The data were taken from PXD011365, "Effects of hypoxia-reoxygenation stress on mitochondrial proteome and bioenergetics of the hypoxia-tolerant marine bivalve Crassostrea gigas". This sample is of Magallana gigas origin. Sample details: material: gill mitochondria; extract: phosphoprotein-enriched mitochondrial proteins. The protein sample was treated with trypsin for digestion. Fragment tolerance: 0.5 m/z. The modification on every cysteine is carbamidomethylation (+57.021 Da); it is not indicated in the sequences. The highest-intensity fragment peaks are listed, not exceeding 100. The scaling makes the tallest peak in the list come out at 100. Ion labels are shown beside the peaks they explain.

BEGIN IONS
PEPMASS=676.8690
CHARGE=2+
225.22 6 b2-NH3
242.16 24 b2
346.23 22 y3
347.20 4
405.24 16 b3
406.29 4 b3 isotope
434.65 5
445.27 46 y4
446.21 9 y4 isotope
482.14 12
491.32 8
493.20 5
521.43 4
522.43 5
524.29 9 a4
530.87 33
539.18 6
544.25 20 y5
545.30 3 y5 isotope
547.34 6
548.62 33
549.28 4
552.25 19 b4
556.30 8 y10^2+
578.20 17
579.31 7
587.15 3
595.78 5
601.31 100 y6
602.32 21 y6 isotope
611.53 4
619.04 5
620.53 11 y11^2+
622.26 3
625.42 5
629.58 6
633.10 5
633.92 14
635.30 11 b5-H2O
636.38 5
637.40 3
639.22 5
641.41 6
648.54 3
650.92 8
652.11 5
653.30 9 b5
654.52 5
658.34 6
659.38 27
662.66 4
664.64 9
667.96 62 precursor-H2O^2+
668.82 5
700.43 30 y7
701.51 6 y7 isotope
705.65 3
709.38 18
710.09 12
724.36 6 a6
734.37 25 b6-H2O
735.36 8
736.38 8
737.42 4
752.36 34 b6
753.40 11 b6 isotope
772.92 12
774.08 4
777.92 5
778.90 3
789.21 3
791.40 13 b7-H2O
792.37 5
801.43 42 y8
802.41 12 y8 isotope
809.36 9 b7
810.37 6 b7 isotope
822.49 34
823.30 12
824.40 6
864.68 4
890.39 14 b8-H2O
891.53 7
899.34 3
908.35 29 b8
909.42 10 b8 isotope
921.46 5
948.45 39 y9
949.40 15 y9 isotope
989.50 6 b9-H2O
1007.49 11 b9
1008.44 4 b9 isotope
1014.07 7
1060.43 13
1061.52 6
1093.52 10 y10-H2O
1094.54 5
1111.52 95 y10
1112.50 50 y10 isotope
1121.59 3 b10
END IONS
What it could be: {"IQYFTVGVVNGR": "99%"}
PTMs: none
Theoretical neutral mass: 1351.7248 Da
Error: -1.0 ppm
Share of listed intensity explained: 65%
Cleavages seen: 10 of 11
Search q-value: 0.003
Neutral mass: 1351.723 Da
Residues the ladder does not order: G11-R12